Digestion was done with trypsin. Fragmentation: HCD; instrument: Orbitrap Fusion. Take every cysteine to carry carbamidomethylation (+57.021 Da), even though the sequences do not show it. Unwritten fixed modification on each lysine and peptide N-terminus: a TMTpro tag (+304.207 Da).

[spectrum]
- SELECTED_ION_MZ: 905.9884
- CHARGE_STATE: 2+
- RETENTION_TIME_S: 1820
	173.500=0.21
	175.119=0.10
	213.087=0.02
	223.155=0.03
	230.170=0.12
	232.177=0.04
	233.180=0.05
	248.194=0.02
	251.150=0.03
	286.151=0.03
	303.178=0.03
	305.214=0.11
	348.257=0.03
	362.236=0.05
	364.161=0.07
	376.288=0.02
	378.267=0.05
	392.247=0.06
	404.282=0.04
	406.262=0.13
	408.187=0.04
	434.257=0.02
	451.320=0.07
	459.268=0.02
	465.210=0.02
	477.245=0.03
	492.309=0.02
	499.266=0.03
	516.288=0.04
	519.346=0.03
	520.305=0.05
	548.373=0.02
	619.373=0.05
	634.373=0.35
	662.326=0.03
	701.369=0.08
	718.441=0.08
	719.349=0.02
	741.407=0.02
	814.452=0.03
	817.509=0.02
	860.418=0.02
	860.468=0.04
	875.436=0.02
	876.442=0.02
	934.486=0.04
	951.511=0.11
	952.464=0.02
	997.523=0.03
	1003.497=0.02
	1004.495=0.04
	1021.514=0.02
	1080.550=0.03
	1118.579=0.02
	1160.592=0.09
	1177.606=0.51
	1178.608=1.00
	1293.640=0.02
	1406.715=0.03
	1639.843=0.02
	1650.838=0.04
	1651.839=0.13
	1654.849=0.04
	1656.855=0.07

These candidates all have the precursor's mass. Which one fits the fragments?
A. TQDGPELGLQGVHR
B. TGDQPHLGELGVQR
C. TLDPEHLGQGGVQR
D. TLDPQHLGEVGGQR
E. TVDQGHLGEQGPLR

Option C.

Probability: 0.99
Fragment ions:
175.119	y1
303.178	y2
459.268	y4
516.288	y5
701.369	y7
814.452	y8
951.511	y9
1080.550	y10
1177.606	y11
406.262	b1
519.346	b2
634.373	b3
860.468	b5
997.523	b6
286.151	y2-NH3
499.266	y5-NH3
934.486	y9-NH3
378.267	a1
364.161	int. PEH
477.245	int. PEHL
662.326	int. PEHLGQ
305.214	cleaved tag